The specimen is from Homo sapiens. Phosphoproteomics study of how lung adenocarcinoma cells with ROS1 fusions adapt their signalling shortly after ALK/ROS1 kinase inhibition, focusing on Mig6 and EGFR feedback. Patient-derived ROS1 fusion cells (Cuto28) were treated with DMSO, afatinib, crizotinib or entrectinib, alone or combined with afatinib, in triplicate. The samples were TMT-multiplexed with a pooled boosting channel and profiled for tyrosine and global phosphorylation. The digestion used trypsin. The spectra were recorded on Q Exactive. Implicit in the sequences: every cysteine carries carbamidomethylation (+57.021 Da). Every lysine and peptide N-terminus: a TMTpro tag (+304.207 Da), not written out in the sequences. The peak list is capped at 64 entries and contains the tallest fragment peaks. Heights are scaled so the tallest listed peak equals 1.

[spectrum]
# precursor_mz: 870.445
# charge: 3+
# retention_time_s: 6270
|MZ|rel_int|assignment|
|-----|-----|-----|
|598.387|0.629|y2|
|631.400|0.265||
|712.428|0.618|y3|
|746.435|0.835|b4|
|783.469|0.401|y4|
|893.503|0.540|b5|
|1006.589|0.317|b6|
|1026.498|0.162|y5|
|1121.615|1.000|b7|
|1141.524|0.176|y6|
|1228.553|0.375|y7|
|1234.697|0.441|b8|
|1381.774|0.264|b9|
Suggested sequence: VVQDFIDIFSDY(ph)ANFK (confidence 99%)
Theoretical neutral mass: 2608.3112 Da | Share of listed intensity explained: 96% | Cleavages seen: 11 of 15 | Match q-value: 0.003 | Source protein: Receptor-type tyrosine-protein phosphatase epsilon (PTPRE, P23469) | Order taken from the database: V1-D4, F15-K16